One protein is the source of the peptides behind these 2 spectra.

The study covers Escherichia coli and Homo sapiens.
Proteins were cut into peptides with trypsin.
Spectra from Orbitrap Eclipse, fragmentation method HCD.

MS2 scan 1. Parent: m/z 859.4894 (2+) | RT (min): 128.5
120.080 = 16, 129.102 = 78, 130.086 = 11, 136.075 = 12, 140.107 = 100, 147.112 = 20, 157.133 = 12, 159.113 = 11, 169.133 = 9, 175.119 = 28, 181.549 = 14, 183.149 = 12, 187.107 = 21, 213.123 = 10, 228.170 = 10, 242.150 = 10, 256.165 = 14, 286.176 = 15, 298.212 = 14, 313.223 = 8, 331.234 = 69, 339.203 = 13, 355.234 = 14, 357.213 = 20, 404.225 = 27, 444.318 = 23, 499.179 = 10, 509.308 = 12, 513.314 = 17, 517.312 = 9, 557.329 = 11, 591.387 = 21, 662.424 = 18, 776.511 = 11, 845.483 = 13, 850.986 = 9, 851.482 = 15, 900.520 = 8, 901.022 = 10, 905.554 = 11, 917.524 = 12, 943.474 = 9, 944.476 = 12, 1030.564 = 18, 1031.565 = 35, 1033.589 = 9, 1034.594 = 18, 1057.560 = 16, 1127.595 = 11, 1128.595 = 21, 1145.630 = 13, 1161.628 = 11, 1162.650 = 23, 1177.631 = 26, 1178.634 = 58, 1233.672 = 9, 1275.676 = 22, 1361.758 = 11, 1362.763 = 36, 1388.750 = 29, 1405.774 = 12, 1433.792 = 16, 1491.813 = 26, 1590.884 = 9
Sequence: KVESLQEEIAFLK[+56.0262]K
ID confidence: 90%
Labelled peaks: {"120.08": "imm(F)", "129.10": "y1-H2O", "130.09": "y1-NH3", "147.11": "y1", "228.17": "b2", "313.22": "y2-H2O", "331.23": "y2", "339.20": "b3-H2O", "357.21": "b3", "444.32": "y3", "557.33": "b5", "591.39": "y4", "662.42": "y5", "943.47": "b8", "1033.59": "y8", "1127.60": "b10", "1361.76": "y11"}

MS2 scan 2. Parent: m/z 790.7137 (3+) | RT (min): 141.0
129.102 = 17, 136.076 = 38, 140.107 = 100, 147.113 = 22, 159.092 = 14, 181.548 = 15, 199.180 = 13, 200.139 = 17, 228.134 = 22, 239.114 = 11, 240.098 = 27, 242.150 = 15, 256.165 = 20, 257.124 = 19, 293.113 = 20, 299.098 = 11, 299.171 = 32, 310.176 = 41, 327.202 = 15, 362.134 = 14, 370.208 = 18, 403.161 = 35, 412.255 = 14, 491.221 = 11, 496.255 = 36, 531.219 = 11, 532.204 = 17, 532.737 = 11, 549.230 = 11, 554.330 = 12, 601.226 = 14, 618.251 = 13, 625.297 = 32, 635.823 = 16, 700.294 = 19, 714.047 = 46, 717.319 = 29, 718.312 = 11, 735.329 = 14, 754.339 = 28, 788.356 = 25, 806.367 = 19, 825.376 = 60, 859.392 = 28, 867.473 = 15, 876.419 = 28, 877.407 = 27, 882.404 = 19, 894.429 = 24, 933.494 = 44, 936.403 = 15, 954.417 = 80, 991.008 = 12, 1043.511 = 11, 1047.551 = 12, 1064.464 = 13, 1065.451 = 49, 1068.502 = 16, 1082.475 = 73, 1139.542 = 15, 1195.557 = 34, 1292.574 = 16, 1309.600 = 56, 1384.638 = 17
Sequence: QQYESVAAK[+56.0262]NLQEAEEWYK
ID confidence: 90%
Labelled peaks: {"129.10": "y1-H2O", "136.08": "imm(Y)", "147.11": "y1", "159.09": "imm(W)", "200.14": "int. NL-CO", "228.13": "int. NL", "239.11": "b2-H2O", "240.10": "b2-NH3", "242.15": "int. LQ", "256.17": "int. AK[+56.0262]", "257.12": "b2", "293.11": "int. YE", "299.17": "int. K[+56.0262]N", "310.18": "y2", "327.20": "int. AAK[+56.0262]", "370.21": "int. AK[+56.0262]N", "403.16": "b3-NH3", "412.26": "int. K[+56.0262]NL", "496.26": "y3", "531.22": "b4-H2O", "532.20": "b4-NH3", "532.74": "y8-H2O 2+", "549.23": "b4", "618.25": "b5-H2O", "625.30": "y4", "635.82": "b11-H2O 2+", "717.32": "b6-H2O", "735.33": "b6", "754.34": "y5", "788.36": "b7-H2O", "806.37": "b7", "825.38": "y6", "859.39": "b8-H2O", "877.41": "b8", "936.40": "y7-H2O", "954.42": "y7", "1043.51": "b9-H2O", "1064.46": "y8-H2O", "1065.45": "y8-NH3", "1082.48": "y8", "1195.56": "y9", "1292.57": "y10-NH3", "1309.60": "y10"}

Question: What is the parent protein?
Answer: Vimentin (VIM, P08670, Homo sapiens).

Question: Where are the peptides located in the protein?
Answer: KVESLQEEIAFLKK (223-236), QQYESVAAKNLQEAEEWYK (274-292).

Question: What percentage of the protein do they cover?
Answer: Sequence coverage is 7% (33 of 466 residues).